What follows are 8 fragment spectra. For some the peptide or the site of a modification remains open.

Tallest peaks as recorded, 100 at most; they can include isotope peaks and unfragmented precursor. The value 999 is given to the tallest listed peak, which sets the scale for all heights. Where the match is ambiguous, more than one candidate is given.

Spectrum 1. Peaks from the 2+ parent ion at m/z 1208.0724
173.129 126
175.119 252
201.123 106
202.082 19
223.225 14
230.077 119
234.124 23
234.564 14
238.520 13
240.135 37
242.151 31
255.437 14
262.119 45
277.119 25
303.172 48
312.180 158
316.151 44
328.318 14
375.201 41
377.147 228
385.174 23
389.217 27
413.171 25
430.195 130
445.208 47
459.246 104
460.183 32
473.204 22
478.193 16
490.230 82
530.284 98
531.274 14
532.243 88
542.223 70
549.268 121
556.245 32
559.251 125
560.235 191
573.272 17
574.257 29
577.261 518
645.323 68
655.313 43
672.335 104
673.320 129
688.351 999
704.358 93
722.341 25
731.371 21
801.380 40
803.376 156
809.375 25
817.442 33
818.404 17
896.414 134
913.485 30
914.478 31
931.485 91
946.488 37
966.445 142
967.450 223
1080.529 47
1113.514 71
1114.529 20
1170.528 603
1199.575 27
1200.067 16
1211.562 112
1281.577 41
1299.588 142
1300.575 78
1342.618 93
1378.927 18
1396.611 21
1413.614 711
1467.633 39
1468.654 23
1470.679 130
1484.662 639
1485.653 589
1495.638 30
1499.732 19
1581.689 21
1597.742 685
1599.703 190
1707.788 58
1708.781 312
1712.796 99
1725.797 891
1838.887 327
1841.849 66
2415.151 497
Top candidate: TVDNFIQLANEGFYDGTAFHR - 99%
Peak labels: 173.129 = a2, 175.119 = y1, 201.123 = b2, 202.082 = DN-CO internal, 230.077 = DN internal, 234.124 = NF-CO internal, 242.151 = IQ internal, 262.119 = NF internal, 312.180 = y2, 316.151 = b3, 375.201 = NFI internal, 377.147 = DNF internal, 389.217 = FIQ internal, 413.171 = b4-NH3, 430.195 = b4, 459.246 = y3, 490.230 = DNFI internal, 530.284 = y4, 549.268 = a5, 559.251 = b5-H2O, 560.235 = b5-NH3, 577.261 = b5, 672.335 = b6-H2O, 673.320 = b6-NH3, 688.351 = y6, 801.380 = b7-NH3, 803.376 = y7, 818.404 = b7, 913.485 = b8-H2O, 931.485 = b8, 966.445 = y8, 1113.514 = y9, 1170.528 = y10, 1199.575 = precursor-NH3++, 1200.067 = precursor-NH3++ 13C, 1281.577 = y11-H2O, 1299.588 = y11, 1396.611 = y12-NH3, 1413.614 = y12, 1467.633 = y13-NH3, 1484.662 = y13, 1485.653 = y13 13C, 1597.742 = y14, 1707.788 = y15-H2O, 1708.781 = y15-NH3, 1725.797 = y15, 1838.887 = y16, 2415.151 = precursor

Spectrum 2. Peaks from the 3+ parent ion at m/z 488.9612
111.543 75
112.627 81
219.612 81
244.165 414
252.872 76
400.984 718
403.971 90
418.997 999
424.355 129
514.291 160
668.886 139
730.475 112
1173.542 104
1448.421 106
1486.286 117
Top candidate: KPRPPVYIAAGAPK - 60%; alternatively none of these - 40%
Peak labels: 244.165 = y2, 514.291 = y6, 668.886 = y13++

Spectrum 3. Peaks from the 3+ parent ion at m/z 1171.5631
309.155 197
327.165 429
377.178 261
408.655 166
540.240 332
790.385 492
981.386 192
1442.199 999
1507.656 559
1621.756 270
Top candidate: VSVGTMGPPNADAALAQAQLIC(cam)DAEELHLYSDR - 60%; alternatively none of these - 40%
Peak labels: 309.155 = PPN internal, 327.165 = y5++, 377.178 = y3, 540.240 = y4, 790.385 = y6, 1507.656 = y12

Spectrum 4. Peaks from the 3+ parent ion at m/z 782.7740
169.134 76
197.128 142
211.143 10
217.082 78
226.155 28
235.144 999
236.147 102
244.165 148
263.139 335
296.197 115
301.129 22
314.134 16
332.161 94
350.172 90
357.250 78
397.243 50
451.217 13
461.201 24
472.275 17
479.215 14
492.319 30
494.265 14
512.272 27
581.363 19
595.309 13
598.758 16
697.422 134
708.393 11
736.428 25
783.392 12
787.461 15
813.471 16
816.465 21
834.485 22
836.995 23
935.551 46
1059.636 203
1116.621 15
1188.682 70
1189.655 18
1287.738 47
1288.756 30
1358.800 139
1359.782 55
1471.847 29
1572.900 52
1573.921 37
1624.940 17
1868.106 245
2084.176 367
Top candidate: YVSEPVVTIAVEPKHPKDLPK - 99%
Peak labels: 169.134 = PV-CO internal, 197.128 = PV internal, 211.143 = LP internal, 217.082 = SE internal, 226.155 = y2-H2O, 235.144 = a2, 236.147 = a2 13C, 244.165 = y2, 263.139 = b2, 296.197 = PVV internal, 314.134 = SEP internal, 332.161 = b3-H2O, 350.172 = b3, 357.250 = y3, 397.243 = PVVT internal, 451.217 = a4, 461.201 = b4-H2O, 472.275 = y4, 479.215 = b4, 581.363 = PVVTIA internal, 697.422 = y6, 736.428 = y13++, 816.465 = y7-H2O, 834.485 = y7, 1059.636 = y9, 1188.682 = y10, 1287.738 = y11, 1358.800 = y12, 1471.847 = y13, 1572.900 = y14, 1868.106 = y17, 2084.176 = y19

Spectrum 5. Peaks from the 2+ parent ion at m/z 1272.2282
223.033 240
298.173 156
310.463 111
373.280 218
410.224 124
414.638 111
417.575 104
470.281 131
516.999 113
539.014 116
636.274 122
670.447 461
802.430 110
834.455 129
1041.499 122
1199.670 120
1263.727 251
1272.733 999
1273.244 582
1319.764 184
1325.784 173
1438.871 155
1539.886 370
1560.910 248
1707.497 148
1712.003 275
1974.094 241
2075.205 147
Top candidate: KPLMTYVTATLVQLANEPTVIIK - 60%; alternatively none of these - 40%
Peak labels: 373.280 = y3, 470.281 = b4, 670.447 = y6, 1199.670 = y22-NH3++, 1263.727 = precursor-NH3++

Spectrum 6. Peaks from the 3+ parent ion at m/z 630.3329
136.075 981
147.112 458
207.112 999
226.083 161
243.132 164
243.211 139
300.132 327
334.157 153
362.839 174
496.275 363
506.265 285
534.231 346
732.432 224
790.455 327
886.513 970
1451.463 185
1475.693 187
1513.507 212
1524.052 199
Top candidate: AYNNALLENPGLLDMIK - 90%
Peak labels: 136.075 = Imm-Y, 147.112 = y1, 207.112 = a2, 243.132 = LE internal, 300.132 = NNA internal, 496.275 = PGLLD internal, 506.265 = y4, 534.231 = b5, 732.432 = y6, 886.513 = y8

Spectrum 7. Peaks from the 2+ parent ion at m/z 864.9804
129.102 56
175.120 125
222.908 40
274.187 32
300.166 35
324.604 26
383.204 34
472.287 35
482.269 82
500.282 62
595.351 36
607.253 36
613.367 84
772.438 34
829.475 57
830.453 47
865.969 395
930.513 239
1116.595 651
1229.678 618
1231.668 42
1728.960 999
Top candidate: KGNTVIWTHYLAAVR - 99%
Peak labels: 175.120 = y1, 274.187 = y2, 300.166 = b3, 383.204 = b4-H2O, 472.287 = a5, 482.269 = b5-H2O, 500.282 = b5, 595.351 = b6-H2O, 613.367 = b6, 829.475 = y7, 930.513 = y8, 1116.595 = y9, 1229.678 = y10, 1728.960 = precursor

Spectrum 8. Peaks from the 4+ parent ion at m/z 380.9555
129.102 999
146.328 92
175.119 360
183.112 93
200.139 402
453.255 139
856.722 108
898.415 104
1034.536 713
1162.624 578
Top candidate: MNLKEANELFRR - 90%
Peak labels: 175.119 = y1, 453.255 = y7++, 1034.536 = y8, 1162.624 = y9

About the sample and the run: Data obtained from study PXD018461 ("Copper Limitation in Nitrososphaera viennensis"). This one is from Nitrososphaera viennensis EN76. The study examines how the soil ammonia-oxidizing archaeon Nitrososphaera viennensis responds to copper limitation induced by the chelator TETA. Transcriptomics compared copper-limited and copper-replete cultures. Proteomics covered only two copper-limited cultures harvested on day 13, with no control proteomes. Proteins were proteolysed with trypsin. Instrument for these spectra: Q Exactive Plus. The software merged each recognised isotope cluster into one peak at charge 1.